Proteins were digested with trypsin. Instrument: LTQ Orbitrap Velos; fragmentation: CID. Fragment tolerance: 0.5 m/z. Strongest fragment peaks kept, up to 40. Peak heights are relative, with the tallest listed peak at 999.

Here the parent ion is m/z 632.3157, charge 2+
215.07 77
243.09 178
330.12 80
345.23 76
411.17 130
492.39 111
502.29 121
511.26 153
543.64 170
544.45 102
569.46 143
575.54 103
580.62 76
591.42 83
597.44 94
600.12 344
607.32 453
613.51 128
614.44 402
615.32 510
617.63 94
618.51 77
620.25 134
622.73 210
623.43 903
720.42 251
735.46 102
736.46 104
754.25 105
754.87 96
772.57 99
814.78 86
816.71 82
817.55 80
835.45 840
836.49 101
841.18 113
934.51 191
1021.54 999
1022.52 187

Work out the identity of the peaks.
345.23 -> y3 +LGR, 492.39 -> y4 +M[+15.9949], 607.32 -> y5 +D, 720.42 -> y6 +L, 835.45 -> y7 +D, 934.51 -> y8 +V, 1021.54 -> y9 +S, 511.26 -> y9++, 243.09 -> b2 +LE, 330.12 -> b3 +S, 502.29 -> y9-H2O++, 411.17 -> b4-H2O, 623.43 -> parent-H2O++, 836.49 -> y7 isotope, 1022.52 -> y9 isotope

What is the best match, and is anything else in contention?
LESVDLDM[+15.9949]LGR
Confidence: secure, 99%

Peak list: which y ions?
y3, y4, y5, y6, y7, y8 and y9.

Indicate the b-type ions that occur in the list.
b2 and b3.